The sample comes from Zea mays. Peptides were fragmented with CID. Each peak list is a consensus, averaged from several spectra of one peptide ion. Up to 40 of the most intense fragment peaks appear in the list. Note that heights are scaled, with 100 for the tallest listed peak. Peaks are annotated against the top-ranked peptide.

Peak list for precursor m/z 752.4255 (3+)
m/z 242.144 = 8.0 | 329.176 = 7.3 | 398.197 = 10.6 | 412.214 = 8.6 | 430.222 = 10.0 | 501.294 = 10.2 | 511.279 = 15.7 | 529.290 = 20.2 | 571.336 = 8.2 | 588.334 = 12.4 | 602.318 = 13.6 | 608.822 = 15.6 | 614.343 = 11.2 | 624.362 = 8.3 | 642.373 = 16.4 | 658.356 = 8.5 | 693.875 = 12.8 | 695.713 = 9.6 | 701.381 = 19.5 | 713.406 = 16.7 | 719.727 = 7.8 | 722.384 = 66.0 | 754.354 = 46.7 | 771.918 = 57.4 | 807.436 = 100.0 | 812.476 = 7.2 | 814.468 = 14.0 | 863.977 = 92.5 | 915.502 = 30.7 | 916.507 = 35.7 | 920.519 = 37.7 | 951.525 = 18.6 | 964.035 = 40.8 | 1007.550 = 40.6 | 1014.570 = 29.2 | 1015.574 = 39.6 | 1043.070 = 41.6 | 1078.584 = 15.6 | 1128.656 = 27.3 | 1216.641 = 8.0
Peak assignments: 602.32 is y5+, 701.38 is y6+ +V, 814.47 is y7+ +L, 951.53 is y8+ +H, 1216.64 is y10+ +HQ, 608.82 is y10++, 658.36 is y11++ +V, 693.88 is y12++ +A, 722.38 is y13++ +G, 771.92 is y14++ +V, 807.44 is y15++ +A, 863.98 is y16++ +L, 920.52 is y17++ +L, 964.04 is y18++ +S, 1007.55 is y19++ +S, 1043.07 is y20++ +A, 695.71 is y20+++, 1078.58 is y21++ +A, 242.14 is b3+ +VAA, 329.18 is b4+ +S, 529.29 is b6+ +SL, 642.37 is b7+ +L, 713.41 is b8+ +A, 812.48 is b9+ +V, 398.20 is b5-H2O+, 511.28 is b6-H2O+, 624.36 is b7-H2O+, 501.29 is a6+
Ranking: {"VAASSLLAVGAVHQHLVANLER": "99%"}
Matched intensity: 73%
Bond coverage: 16 of 21
Residues the ladder does not order: H13-Q14, A18-R22